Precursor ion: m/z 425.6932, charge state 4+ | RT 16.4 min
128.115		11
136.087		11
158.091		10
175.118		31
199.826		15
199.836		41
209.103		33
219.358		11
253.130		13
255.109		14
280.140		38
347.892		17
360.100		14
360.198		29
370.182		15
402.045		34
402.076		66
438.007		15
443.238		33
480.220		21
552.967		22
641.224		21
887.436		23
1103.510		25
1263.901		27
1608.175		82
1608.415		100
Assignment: AAHAEANADRADM[Oxidation]ANR, probability 0.90
Precursor mass error: -3.3 ppm; Share of listed intensity explained: 21%; Measured neutral mass: 1698.744 Da; Residues the ladder does not order: A1-H3, A4-E5, A6-M13, A14-N15
Fragment assignments: 158.091 y1-NH3 | 175.118 y1 | 280.140 b3 | 360.198 y3 | 443.238 y4-CH4SO | 480.220 b5

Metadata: Source organism: Schistosoma mansoni. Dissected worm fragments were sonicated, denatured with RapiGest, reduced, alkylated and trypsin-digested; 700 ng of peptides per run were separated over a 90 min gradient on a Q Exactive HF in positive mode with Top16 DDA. Sample details: material: esophageal fragment of adult worm; time: adult, 45 days after mouse infection. Cleaved with trypsin. Instrument: Q Exactive HF.